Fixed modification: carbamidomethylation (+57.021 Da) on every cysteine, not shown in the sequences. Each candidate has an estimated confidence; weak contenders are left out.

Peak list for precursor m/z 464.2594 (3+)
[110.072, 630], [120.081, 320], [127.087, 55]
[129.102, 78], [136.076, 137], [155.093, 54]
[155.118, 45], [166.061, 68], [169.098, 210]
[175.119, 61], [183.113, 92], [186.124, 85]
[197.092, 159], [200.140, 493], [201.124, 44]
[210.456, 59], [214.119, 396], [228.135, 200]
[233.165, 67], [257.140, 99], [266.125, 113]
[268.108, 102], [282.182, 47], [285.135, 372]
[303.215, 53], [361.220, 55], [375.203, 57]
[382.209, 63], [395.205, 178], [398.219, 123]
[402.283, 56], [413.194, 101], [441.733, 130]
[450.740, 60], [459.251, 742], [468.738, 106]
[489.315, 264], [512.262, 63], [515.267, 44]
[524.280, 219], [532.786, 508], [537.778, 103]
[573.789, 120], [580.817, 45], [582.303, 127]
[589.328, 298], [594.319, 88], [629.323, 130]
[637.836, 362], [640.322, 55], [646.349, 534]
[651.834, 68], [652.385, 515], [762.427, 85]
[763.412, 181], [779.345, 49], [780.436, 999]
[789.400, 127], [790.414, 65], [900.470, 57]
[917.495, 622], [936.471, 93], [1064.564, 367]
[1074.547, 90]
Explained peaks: 303.22 is y2 +RK; 402.28 is y3 +V; 489.32 is y4 +S; 780.44 is y6 +QY; 917.50 is y7 +H; 459.25 is y7(2+); 1064.56 is y8 +F; 532.79 is y8(2+); 589.33 is y9(2+) +I; 646.35 is y10(2+) +N; 214.12 is b2 +VN; 129.10 is y1-H2O; 762.43 is y6-H2O; 763.41 is y6-NH3; 382.21 is y6-NH3(2+); 900.47 is y7-NH3; 450.74 is y7-NH3(2+); 580.82 is y9-NH3(2+); 637.84 is y10-NH3(2+); 197.09 is b2-NH3; 186.12 is a2; 200.14 is int(NI-CO); 228.14 is int(NI); 257.14 is int(FH-CO); 266.13 is int(HQ); 285.14 is int(FH); 375.20 is int(NIF); 398.22 is int(IFH); 413.19 is int(FHQ); 512.26 is int(NIFH); 110.07 is immonium H; 120.08 is immonium F; 136.08 is immonium Y
Assignment: VNIFHQYSVRK
Confidence: 0.99
Calculated mass: 1389.7517 Da
Precursor error: +3.3 ppm
Explained intensity: 73%
Source protein: Protein S100-A12 (S100A12, P80511)
Protein positions: 12-22
Organism: Homo sapiens
Residues whose order the peaks leave open: Q6-Y7, R10-K11

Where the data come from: The sample was taken from Homo sapiens. The sample: material: stimulated saliva; extract: LysC and trypsin digest; method: nano-LC C18 reversed phase, Q Exactive HF, top12 DDA HCD. Note that fragmentation was by HCD.